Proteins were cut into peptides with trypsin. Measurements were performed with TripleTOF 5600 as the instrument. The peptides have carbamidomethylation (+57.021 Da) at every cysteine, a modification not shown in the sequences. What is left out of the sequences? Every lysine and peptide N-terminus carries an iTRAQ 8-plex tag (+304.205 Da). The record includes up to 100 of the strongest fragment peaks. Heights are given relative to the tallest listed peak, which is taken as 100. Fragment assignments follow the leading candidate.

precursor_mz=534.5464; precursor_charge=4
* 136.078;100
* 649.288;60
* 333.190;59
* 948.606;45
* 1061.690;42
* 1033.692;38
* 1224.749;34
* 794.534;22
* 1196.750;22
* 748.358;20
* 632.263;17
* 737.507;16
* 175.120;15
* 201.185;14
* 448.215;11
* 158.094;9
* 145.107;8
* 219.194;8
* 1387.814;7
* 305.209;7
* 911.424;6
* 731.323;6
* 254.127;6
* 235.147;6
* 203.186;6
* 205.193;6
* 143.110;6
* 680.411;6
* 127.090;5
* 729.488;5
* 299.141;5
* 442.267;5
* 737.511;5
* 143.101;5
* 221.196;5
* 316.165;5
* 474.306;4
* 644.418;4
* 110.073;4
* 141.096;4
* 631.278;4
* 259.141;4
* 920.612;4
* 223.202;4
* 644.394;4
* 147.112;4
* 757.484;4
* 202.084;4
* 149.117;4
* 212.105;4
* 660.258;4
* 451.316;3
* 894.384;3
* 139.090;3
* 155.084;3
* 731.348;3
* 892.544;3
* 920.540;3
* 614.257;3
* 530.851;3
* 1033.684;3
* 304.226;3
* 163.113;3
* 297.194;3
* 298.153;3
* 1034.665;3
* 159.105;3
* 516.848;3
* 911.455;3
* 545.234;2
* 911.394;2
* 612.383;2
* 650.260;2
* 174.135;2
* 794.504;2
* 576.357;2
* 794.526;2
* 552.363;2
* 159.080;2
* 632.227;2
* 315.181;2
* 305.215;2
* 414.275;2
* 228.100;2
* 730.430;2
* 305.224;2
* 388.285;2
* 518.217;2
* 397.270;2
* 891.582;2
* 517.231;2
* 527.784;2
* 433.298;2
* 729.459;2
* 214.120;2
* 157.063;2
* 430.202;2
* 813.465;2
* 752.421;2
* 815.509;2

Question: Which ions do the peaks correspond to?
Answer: {"imm Y": 136.078, "y1-NH3": 158.094, "y1": 175.120, "int VN": 214.120, "y2-NH3": 259.141, "cleaved tag": 305.215, "y3-H2O": 315.181, "y3-NH3": 316.165, "y3": 333.190, "y4-H2O": 430.202, "y4": 448.215, "y5-H2O": 517.231, "y5-NH3": 518.217, "y6-H2O": 631.278, "y6-NH3": 632.263, "y6": 649.288, "y7-NH3": 731.323, "b1": 737.511, "y7": 748.358, "b2": 794.534, "b3": 891.582, "y8-NH3": 894.384, "y8": 911.424, "a4": 920.612, "b4": 948.606, "a5": 1033.692, "b5": 1061.690, "b6": 1224.749, "b7": 1387.814}

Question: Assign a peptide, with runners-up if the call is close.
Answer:
1. KGPGLYYVNSDGTR, probability 0.99

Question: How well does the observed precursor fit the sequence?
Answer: m/z (calc) = 534.5481; error = -3.1 ppm.

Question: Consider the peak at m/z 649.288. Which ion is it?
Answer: That's y6 at m/z 649.288, in other words the last 6 residues (NSDGTR), charge 1+.

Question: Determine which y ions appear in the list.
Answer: y1, y3, y4, y6, y7 and y8.

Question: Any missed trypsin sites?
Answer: Total missed: 1 (after K1).